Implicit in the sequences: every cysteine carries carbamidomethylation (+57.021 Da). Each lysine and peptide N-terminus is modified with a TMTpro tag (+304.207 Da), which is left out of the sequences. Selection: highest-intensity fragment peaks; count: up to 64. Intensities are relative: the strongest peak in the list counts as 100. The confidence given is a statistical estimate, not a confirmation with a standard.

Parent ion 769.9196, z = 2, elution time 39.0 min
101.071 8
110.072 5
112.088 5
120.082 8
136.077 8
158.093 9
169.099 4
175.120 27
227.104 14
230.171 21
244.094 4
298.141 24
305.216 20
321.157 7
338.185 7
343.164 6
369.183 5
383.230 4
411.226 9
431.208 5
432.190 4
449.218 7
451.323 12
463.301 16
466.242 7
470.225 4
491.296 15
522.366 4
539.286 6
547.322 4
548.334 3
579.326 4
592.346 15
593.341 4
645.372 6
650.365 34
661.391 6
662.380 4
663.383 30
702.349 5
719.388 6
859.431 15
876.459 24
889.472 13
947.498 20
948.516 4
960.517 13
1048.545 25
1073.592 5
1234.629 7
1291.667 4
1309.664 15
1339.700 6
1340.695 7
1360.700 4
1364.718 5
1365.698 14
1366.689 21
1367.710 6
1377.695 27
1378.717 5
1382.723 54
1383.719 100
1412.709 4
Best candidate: WTAPEAIQYR (confidence 0.99)
PTMs: only the fixed ones | Elemental formula: C65[13C]7H108N16[15N]2O19 | Theoretical neutral mass: 1537.8214 Da | Precursor error: +2.1 ppm | Cleavages seen: 8 of 9 | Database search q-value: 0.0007 | Measured neutral mass: 1537.825 Da | Order not fixed by the main ion series: P4-E5
Marked peaks: 175.120 y1+, 338.185 y2+, 466.242 y3+, 579.326 y4+, 650.365 y5+, 876.459 y7+, 947.498 y8+, 1048.545 y9+, 491.296 b1+, 592.346 b2+, 663.383 b3+, 889.472 b5+, 960.517 b6+, 1073.592 b7+, 1364.718 b9+, 158.093 y1-NH3+, 321.157 y2-NH3+, 449.218 y3-NH3+, 859.431 y7-NH3+, 645.372 b3-H2O+, 463.301 a1+, 298.141 APE internal, 411.226 PEAI internal, 539.286 PEAIQ internal, 702.349 PEAIQY internal, 101.071 imm Q, 112.088 imm R-NH3, 136.077 imm Y, 305.216 intact tag

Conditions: Species: Mus musculus. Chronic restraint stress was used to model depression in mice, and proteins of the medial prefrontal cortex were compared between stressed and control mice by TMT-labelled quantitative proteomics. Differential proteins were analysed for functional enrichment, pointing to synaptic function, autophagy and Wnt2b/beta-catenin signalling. Recorded for this sample: material: medial prefrontal cortex. Enzymatic digestion was performed using trypsin. Analysis was carried out on Orbitrap Fusion Lumos.